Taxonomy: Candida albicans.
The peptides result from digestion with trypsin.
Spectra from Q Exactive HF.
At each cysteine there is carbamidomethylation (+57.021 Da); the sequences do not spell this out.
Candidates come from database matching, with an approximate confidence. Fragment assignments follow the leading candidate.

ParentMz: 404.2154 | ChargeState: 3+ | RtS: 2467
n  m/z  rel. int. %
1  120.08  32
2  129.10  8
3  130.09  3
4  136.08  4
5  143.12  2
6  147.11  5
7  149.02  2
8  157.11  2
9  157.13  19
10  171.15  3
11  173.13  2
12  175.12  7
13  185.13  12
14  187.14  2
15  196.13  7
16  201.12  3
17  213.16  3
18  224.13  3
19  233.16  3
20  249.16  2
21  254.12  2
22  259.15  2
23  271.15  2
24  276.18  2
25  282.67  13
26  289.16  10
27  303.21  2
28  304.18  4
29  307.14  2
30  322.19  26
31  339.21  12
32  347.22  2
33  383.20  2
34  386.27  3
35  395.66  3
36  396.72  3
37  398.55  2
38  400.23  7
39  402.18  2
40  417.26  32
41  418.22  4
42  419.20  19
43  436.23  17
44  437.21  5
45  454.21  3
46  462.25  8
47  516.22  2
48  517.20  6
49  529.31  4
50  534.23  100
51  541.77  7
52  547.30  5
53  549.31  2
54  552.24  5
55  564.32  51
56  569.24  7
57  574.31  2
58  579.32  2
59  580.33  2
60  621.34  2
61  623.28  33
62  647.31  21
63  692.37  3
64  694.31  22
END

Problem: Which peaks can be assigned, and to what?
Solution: 120.08 -> F immonium | 129.10 -> y1-18 | 130.09 -> y1-17 | 147.11 -> y1 | 271.15 -> int. NR | 276.18 -> a2 | 282.67 -> y4^2+ | 303.21 -> y2 | 304.18 -> b2 | 339.21 -> y5^2+ | 396.72 -> y6^2+ | 400.23 -> y3-17 | 402.18 -> b3-17 | 417.26 -> y3 | 418.22 -> int. FNR | 419.20 -> b3 | 516.22 -> b4-18 | 517.20 -> b4-17 | 534.23 -> b4 | 547.30 -> y4-17 | 564.32 -> y4 | 647.31 -> b5

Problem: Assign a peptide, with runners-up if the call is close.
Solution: RFDDLFNRK
Assignment confidence: 99%

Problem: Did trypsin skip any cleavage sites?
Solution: 2 altogether: after R1 and R8.

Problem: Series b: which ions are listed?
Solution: b2, b3, b4 and b5.

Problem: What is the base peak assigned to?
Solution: It is b4 at m/z 534.23: the first 4 residues (RFDD), charge 1+.

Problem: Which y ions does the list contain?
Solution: y1, y2, y3, y4, y5 and y6.